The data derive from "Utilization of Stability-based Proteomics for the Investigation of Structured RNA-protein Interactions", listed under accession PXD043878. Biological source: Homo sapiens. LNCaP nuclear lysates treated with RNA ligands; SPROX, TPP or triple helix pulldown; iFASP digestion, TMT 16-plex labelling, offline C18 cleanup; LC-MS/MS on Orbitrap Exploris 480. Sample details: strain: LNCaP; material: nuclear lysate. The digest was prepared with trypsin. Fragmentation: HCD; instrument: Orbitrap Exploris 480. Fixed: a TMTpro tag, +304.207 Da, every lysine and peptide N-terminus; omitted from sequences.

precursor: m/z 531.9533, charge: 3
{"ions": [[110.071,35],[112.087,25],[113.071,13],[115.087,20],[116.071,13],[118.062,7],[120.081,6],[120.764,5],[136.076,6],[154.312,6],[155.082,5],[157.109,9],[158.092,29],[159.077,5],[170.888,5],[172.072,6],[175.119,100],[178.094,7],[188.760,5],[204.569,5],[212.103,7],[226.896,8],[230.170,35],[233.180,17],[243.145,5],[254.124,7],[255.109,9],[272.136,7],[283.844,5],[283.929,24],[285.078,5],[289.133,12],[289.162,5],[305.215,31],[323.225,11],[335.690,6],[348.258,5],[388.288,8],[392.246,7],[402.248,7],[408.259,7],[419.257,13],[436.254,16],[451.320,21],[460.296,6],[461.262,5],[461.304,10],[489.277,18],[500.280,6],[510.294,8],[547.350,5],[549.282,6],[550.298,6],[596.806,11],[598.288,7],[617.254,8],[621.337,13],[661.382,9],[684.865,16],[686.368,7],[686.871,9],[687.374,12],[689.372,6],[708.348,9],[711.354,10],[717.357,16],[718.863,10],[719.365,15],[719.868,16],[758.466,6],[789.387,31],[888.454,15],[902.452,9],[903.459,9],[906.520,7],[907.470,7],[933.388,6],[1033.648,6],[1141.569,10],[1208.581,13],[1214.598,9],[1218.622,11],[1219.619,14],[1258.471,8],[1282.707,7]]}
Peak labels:
- 112.087: Imm-R-NH3
- 157.109: y1-H2O
- 158.092: y1-NH3
- 175.119: y1
- 272.136: y2-NH3
- 289.162: y2
- 305.215: tag ion
- 402.248: y3
- 408.259: a1
- 436.254: b1
- 489.277: y4
- 550.298: b2
- 596.806: b8^2
- 689.372: b3-NH3
- 789.387: y7
- 888.454: y8
- 1141.569: y10-NH3
Leading candidate: MNRVGNESLNR (99%)
Mods: only the fixed ones; Formula: C58[13C]7H113N21[15N]2O21S; Calculated monoisotopic mass: 1592.8378 Da; Intensity explained: 33%; Bond coverage: 8 of 10; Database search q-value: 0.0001; Protein match: DNA-directed RNA polymerase I subunit RPA49 (POLR1E, Q9GZS1); Residues: 156-166; Stretches of unproven order: G5-E7